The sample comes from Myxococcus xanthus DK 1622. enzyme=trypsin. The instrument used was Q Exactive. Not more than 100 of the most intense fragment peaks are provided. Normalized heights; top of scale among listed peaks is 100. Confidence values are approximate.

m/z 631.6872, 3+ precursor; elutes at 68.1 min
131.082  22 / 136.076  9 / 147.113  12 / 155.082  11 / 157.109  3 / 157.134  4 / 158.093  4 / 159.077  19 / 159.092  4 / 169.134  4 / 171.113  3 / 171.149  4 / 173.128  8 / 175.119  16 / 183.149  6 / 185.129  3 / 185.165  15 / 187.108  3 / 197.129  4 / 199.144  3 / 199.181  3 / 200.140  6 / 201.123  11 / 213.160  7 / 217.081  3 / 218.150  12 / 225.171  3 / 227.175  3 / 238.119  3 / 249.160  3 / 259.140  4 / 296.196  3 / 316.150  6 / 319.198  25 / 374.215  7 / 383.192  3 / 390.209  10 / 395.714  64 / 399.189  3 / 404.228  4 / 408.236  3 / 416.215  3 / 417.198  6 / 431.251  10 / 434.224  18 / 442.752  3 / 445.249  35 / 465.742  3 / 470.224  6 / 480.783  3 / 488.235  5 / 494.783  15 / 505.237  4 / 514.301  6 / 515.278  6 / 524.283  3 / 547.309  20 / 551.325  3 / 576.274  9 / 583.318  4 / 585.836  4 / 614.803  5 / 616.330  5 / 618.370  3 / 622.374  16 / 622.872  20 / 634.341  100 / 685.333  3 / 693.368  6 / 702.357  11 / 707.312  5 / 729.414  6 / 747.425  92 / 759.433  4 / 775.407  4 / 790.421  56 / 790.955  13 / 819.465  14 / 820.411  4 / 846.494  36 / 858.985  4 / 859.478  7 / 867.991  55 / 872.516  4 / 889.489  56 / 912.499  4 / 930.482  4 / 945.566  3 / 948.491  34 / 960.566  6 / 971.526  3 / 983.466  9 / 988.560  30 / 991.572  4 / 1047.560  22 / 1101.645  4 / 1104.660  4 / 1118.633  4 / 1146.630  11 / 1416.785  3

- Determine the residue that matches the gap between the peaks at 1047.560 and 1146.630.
  The gap amounts to 99.070; the matching residue is valine (V) at residue mass 99.068.

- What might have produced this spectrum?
  GTPGPRPLGDVVISLDTAK (firm, 99%)

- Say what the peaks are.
  a2 = 131.082, y1 = 147.113, internal PG = 155.082, b2 = 159.077, internal LG = 171.113, internal VV-CO = 171.149, internal VI-CO = 185.165, internal VV = 199.144, y2-H2O = 200.140, y2-NH3 = 201.123, internal VI = 213.160, internal DT = 217.081, y2 = 218.150, b3-H2O = 238.119, internal SLD = 316.150, y3 = 319.198, y7²⁺ = 374.215, internal PLGD = 383.192, internal PGPR = 408.236, y4-H2O = 416.215, y4-NH3 = 417.198, y4 = 434.224, b10-H2O²⁺ = 465.742, b11-H2O²⁺ = 515.278, b11²⁺ = 524.283, y5 = 547.309, y6-H2O = 616.330, internal PGPRPL = 618.370, y6 = 634.341, y7-H2O = 729.414, y7 = 747.425, y15²⁺ = 790.955, y16²⁺ = 819.465, y8 = 846.494, y17-H2O²⁺ = 858.985, y17-NH3²⁺ = 859.478, y17²⁺ = 867.991, b10-H2O = 930.482, y9 = 945.566, b10 = 948.491, b11 = 1047.560, a12 = 1118.633, b12 = 1146.630